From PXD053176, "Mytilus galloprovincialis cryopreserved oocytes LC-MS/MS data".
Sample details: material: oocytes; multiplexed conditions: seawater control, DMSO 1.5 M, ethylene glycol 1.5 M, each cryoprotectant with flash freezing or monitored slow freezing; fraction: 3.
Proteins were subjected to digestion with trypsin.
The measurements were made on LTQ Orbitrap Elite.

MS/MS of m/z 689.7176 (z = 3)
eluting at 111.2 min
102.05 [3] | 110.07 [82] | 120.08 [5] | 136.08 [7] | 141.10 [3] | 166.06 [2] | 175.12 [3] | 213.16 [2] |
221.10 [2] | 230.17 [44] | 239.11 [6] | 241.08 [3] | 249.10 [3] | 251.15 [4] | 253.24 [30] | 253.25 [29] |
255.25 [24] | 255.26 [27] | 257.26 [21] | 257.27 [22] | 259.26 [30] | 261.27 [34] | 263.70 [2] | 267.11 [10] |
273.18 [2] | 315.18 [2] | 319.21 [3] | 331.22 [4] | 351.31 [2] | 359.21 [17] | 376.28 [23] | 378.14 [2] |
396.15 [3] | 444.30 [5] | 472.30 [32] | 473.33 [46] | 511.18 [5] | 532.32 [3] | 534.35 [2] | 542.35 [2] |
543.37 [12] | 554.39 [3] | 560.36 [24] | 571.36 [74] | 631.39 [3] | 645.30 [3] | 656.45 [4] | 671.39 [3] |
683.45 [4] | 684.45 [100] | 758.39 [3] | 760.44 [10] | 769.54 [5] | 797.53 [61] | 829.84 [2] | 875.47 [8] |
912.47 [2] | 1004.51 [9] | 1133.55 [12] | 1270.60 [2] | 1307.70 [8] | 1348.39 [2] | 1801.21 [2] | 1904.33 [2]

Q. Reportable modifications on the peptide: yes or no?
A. Yes. To be listed: a TMT 6/10/11-plex tag on the N-terminus and a TMT 6/10/11-plex tag on K14.

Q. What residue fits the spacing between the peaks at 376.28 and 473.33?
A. Here the gap is 97.05, a match for proline (P) with its residue mass of 97.05.

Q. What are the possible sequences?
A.
1. [+229.1629]-ELVLLHEEDAESPK[+229.1629] (prob. 99%)

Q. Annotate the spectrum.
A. 684.45: b4, 110.07: H immonium, 571.36: b3, 797.53: b5, 473.33: y2, 230.17: cleaved tag, 472.30: b2, 560.36: y3, 376.28: y1, 359.21: b1, 543.37: a3, 1133.55: y8, 760.44: y5, 267.11: internal-HE, 1004.51: y7, 1307.70: b9, 875.47: y6, 239.11: internal-HE-CO, 511.18: internal-HEED, 444.30: a2, 769.54: a5, 656.45: a4, 251.15: internal-LH, 331.22: a1, 671.39: y4-H2O, 532.32: b7^2, 249.10: internal-HE-H2O, 102.05: E immonium, 396.15: internal-HEE, 213.16: internal-LV, 1270.60: y9, 542.35: y3-H2O, 378.14: internal-HEE-H2O

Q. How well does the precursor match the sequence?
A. The theoretical value, m/z 689.7173, yields a relative error of +0.4 ppm.

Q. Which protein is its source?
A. lysophospholipase (MGAL_10B092304A, A0A8B6H9N0), residues 672 to 685.